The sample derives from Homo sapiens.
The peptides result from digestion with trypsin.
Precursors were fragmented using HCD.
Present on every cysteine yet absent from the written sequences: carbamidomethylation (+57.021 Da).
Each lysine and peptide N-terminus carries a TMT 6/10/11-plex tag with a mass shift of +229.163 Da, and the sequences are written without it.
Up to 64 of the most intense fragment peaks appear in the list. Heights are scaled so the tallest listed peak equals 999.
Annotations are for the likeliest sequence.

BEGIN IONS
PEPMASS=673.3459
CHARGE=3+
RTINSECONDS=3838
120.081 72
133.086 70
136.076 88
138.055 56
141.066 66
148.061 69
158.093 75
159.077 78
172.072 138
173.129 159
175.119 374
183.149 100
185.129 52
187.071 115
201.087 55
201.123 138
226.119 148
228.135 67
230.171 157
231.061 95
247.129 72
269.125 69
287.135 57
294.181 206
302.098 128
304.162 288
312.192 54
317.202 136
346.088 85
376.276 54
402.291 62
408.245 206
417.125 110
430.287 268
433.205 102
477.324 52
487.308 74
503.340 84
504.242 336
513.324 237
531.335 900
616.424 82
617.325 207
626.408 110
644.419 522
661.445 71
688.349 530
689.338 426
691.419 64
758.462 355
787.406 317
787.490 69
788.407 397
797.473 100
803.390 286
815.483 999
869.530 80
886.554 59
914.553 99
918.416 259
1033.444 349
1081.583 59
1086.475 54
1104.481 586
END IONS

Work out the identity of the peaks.
815.483: b6, 531.335: b3, 1104.481: y10, 644.419: b4, 175.119: y1, 758.462: b5, 1033.444: y9, 504.242: y4, 304.162: y2, 803.390: y7, 430.287: b2, 918.416: y8, 513.324: b3-H2O, 617.325: y5, 230.171: whole tag, 172.072: internal NG, 317.202: b1, 302.098: internal ADD, 187.071: internal AD, 626.408: b4-H2O, 417.125: internal ADDD, 433.205: y3, 797.473: b6-H2O, 914.553: b7, 231.061: internal DD, 346.088: internal DDD, 503.340: a3, 616.424: a4, 159.077: internal AD-CO, 158.093: y1-NH3, 787.490: a6, 228.135: internal IN, 402.291: a2, 886.554: a7, 287.135: y2-NH3, 201.087: internal AE, 1086.475: y10-H2O, 185.129: internal AL

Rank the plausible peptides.
SLTINGVADDDALAEER, 99%